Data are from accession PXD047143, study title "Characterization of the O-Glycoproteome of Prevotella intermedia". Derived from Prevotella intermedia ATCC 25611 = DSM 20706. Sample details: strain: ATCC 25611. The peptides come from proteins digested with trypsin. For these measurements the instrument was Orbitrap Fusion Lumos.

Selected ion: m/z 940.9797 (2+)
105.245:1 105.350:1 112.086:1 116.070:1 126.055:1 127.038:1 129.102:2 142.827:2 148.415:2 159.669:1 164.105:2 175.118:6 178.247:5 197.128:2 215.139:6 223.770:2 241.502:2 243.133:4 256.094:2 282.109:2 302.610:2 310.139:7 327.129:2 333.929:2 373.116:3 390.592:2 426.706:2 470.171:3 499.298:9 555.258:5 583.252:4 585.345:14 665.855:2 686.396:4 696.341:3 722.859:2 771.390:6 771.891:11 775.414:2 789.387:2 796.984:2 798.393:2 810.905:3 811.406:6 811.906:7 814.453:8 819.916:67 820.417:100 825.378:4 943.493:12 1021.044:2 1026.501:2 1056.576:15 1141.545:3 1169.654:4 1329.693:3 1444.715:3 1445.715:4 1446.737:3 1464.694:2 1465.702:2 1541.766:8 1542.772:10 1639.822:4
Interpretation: ELPPDC[Carbamidomethyl]ILEQTPAGGKR
Probability correct: 99%
PTMs: carbamidomethylation on C6 | Chemical formula: C80H133N23O27S | Calculated monoisotopic mass: 1879.9462 Da | Bond coverage: 12 of 16 | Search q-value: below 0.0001 | Stretches of unproven order: E1-L2, P12-A13, G14-K16
Marked peaks:
- y15 2+ M+1, 820.417
- y15 2+, 819.916
- y10, 1056.576
- y6, 585.345
- y9, 943.493
- y14 2+ M+1, 771.891
- y14 M+1, 1542.772
- y8, 814.453
- y14, 1541.766
- int PPD, 310.139
- y15-NH3 2+ M+1, 811.906
- a2, 215.139
- y15-NH3 2+, 811.406
- y1, 175.118
- y14 2+, 771.390
- int PPDC[Carbamidomethyl]I, 583.252
- y7, 686.396
- b7, 825.378
- y13 M+1, 1445.715
- b2, 243.133
- y11, 1169.654
- int PPDC[Carbamidomethyl], 470.171
- y12, 1329.693
- y13, 1444.715
- y15-H2O 2+, 810.905
- int PDC[Carbamidomethyl], 373.116
- int PPDC[Carbamidomethyl]IL, 696.341
- b13 M+1, 1465.702
- b13, 1464.694
- y13 2+, 722.859
- immonium R-NH3, 112.086